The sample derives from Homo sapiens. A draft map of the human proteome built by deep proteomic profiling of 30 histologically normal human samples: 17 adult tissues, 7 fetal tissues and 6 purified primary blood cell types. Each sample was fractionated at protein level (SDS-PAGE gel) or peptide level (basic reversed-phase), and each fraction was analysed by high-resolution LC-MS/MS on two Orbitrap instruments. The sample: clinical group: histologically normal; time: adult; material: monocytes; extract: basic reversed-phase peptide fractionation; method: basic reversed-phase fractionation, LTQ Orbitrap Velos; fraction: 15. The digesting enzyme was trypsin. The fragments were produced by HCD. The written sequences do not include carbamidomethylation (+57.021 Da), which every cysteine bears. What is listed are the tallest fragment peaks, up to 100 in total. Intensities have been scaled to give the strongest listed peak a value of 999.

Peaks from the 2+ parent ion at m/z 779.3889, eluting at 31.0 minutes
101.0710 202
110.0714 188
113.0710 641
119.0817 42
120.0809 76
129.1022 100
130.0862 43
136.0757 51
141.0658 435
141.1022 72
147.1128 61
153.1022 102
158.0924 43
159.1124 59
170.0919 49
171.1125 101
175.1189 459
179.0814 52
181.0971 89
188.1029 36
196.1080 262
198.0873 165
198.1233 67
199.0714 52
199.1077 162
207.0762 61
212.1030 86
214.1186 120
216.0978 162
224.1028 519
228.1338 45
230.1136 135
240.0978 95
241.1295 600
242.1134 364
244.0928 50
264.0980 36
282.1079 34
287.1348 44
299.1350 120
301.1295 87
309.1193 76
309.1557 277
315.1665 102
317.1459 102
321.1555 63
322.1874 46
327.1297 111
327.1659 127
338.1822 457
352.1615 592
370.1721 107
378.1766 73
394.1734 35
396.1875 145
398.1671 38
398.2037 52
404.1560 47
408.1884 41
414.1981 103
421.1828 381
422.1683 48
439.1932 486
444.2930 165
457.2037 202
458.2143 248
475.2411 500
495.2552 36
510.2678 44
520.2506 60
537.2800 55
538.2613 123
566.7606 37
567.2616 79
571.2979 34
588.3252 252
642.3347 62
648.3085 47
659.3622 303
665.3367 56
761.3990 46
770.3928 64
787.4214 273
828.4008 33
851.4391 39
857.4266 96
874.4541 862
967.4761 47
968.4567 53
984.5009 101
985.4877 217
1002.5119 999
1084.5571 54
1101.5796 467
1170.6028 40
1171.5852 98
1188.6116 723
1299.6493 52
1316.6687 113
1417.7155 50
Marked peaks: y1 175.1189 | y2 338.1822 | y3 475.2411 | y4 588.3252 | y5 659.3622 | y6 787.4214 | y7 874.4541 | y8 1002.5119 | y9 1101.5796 | y10 1188.6116 | y11 1316.6687 | y12 1417.7155 | b1 141.0658 | b2 242.1134 | b3 370.1721 | b4 457.2037 | y1-NH3 158.0924 | y2-NH3 321.1555 | y3-NH3 458.2143 | y4-NH3 571.2979 | y5-NH3 642.3347 | y7-NH3 857.4266 | y8-H2O 984.5009 | y8-NH3 985.4877 | y9-NH3 1084.5571 | y10-H2O 1170.6028 | y10-NH3 1171.5852 | y11-NH3 1299.6493 | b2-H2O 224.1028 | b3-H2O 352.1615 | b4-H2O 439.1932 | b5-H2O 538.2613 | a1 113.0710 | a2 214.1186 | prec-H2O^2 770.3928 | internal QS-CO 188.1029 | internal QS-H2O 198.0873 | internal TQ-H2O 212.1030 | internal QS 216.0978 | internal VQ 228.1338 | internal TQ 230.1136 | internal SQA 287.1348 | internal TQS-H2O 299.1350 | internal HY 301.1295 | internal QSV 315.1665 | internal TQS 317.1459 | internal ALH 322.1874 | immonium Q 101.0710 | immonium H 110.0714 | immonium Y 136.0757
Rank 1: (carb)-PTQSVQSQALHYR, 0.99
Modifications: carbamylation on the N-terminus | Formula: C66H104N22O22 | Calculated monoisotopic mass: 1556.7696 Da | Precursor mass error: -4.0 ppm | Bonds covered: 12 of 12 | Precursor neutral mass: 1556.763 Da | Stretches of unproven order: none